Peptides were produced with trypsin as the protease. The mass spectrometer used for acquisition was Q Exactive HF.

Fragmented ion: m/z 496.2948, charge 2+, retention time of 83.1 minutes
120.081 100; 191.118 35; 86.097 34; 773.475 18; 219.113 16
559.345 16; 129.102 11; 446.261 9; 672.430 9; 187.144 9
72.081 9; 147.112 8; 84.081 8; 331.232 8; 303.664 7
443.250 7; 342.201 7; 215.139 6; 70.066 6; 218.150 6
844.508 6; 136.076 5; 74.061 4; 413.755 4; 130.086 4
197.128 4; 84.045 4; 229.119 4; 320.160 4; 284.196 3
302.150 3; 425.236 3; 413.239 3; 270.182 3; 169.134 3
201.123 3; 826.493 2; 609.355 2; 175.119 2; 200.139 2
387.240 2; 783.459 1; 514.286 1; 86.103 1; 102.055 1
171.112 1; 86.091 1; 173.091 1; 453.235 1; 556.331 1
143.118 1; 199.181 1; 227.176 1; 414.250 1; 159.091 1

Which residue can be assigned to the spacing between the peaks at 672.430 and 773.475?
The gap is 101.045, which matches threonine (T), residue mass 101.048.

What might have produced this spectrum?
FATLLDLAK - 99%

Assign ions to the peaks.
T immonium 74.061
K-NH3 immonium 84.081
L/I immonium 86.097
F immonium 120.081
y1-H2O 129.102
y1-NH3 130.086
y1 147.112
internal-AT 173.091
internal-TL-CO 187.144
a2 191.118
internal-TL-H2O 197.128
internal-LL-CO 199.181
y2-H2O 200.139
y2-NH3 201.123
internal-TL 215.139
y2 218.150
b2 219.113
internal-LL 227.176
internal-LD 229.119
b3-H2O 302.150
b3 320.160
y3 331.232
internal-LLD 342.201
y7^2 387.240
internal-LDLA 413.239
y8-H2O^2 413.755
y8-NH3^2 414.250
internal-TLLD 443.250
y4 446.261
y5 559.345
y6 672.430
y7 773.475
y8 844.508

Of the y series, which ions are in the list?
y1, y2, y3, y4, y5, y6, y7 and y8.